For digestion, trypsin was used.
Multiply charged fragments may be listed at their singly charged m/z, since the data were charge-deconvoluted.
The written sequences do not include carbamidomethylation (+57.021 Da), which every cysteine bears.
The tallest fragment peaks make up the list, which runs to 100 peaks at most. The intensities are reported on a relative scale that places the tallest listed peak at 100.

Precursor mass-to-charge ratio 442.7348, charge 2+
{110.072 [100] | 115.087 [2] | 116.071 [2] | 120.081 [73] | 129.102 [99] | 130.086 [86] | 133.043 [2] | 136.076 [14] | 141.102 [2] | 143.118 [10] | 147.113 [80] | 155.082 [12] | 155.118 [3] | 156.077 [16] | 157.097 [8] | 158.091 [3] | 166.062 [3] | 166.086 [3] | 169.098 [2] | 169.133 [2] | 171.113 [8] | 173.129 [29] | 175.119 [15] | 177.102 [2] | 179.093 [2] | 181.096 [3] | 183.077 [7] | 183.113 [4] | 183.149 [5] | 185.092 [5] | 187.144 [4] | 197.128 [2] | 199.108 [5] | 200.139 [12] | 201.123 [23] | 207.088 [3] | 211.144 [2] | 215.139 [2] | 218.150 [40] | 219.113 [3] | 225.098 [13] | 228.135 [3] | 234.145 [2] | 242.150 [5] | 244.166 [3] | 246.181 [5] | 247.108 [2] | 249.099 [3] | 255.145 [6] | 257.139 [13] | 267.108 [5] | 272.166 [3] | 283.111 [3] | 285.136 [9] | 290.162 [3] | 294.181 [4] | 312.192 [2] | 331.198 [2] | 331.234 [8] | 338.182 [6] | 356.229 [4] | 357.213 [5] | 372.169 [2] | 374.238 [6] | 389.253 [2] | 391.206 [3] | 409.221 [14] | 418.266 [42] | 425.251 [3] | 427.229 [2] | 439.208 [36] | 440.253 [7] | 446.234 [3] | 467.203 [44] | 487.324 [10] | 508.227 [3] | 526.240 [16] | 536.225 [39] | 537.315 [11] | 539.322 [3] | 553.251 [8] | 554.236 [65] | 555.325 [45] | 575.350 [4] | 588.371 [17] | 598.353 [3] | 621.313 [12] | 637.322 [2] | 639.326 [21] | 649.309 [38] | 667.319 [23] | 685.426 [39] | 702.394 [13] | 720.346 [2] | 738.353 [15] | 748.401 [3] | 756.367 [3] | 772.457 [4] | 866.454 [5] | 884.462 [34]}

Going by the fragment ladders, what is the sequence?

Precursor neutral mass is 883.455 Da (m/z 442.7348, charge state 2+).

Starting from water plus a proton (19.018), the y series reads from the C-terminus:
y1 147.113: +128.095 = K
y2 218.150: +71.037 = A
y3 331.234: +113.084 = L/I
y4 418.266: +87.032 = S
y5 555.325: +137.059 = H
y6 702.394: +147.069 = F
From the last y ion to the whole peptide (MH+): 182.07 = unidentified residues

b series (read from the N-terminus; start 1.007, a proton):
b? 183.077: +182.070 = unidentified residues
b? 467.203: +284.126 = possibly F + H
b? 554.236: +87.033 = S
b? 667.319: +113.083 = L/I
b? 738.353: +71.034 = A
Interval from the last b ion to the full peptide (MH+ less H2O): 128.10 = K

Result: (182.070 Da)FHSLAK, incomplete where a mass is shown. I and L are not distinguished.

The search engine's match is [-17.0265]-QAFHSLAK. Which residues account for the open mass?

[-17.0265]-QA accounts for the 182.070 gap (calc. 182.069).
Total: 883.455 Da calculated, 883.455 Da from the precursor.

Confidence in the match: high, 99%
Fragment matches: 110.072 (immonium H), 120.081 (immonium F), 129.102 (y1-18), 130.086 (y1-17), 147.113 (y1), 155.082 (a2), 183.077 (b2), 200.139 (y2-18), 201.123 (y2-17), 218.150 (y2), 219.113 (internal AF), 225.098 (b4-18^2+), 257.139 (internal FH-28), 285.136 (internal FH), 331.234 (y3), 338.182 (internal HSL), 372.169 (internal FHS), 409.221 (internal HSLA), 418.266 (y4), 439.208 (a4), 467.203 (b4), 526.240 (a5), 536.225 (b5-18), 537.315 (y5-18), 554.236 (b5), 555.325 (y5), 639.326 (a6), 649.309 (b6-18), 667.319 (b6), 702.394 (y6), 720.346 (b7-18), 738.353 (b7), 884.462 (p)